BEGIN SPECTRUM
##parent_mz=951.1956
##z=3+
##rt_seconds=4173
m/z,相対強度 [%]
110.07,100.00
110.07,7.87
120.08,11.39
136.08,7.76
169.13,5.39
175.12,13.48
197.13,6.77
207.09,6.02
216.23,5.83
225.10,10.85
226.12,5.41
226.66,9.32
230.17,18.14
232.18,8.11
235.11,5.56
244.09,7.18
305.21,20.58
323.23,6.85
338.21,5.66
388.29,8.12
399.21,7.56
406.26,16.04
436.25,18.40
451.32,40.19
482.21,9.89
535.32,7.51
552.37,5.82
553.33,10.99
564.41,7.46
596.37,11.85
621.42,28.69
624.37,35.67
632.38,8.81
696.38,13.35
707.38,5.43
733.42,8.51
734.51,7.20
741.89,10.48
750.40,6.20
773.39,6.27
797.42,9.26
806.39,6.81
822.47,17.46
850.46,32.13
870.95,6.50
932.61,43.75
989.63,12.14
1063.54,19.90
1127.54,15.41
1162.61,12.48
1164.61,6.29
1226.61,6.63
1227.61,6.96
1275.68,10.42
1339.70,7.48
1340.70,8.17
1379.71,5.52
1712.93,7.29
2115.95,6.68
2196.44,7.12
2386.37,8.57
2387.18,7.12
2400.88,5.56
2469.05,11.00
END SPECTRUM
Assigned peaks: {"y1": 451.32, "y2": 564.41, "y3": 621.42, "y4": 734.51, "y6": 932.61, "b1": 436.25, "b3": 696.38, "b4": 797.42, "b7": 1127.54, "b8": 1226.61, "b9": 1339.70, "b3-CH4SO": 632.38, "b4-CH4SO": 733.42, "b7-CH4SO": 1063.54, "b8-CH4SO": 1162.61, "b11-H2O++": 773.39, "int HSWA": 482.21, "Imm-H": 110.07, "cleaved tag": 305.21, "b8 isotope": 1227.61, "b9 isotope": 1340.70}
Top hit: [+304.2071]-MM[+15.9949]ITSQDVLHSWAVPTLGLK[+304.2071]
Confidence: fairly confident
Mods: a TMTpro tag on the N-terminus, oxidation on M2 and a TMTpro tag on K20; Molecular formula: C116[13C]14H213N27[15N]4O35S2; Precursor mass error: +0.6 ppm; Bond coverage: 11 of 19; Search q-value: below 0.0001; Precursor neutral mass: 2850.565 Da; Order not shown by the fragments: M2-I3, S5-D7, H10-V14, P15-T16

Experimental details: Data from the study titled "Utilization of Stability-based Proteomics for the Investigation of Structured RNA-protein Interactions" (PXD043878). Sample species: Homo sapiens. Peptides were generated by digestion with trypsin. These are HCD spectra acquired on Orbitrap Exploris 480.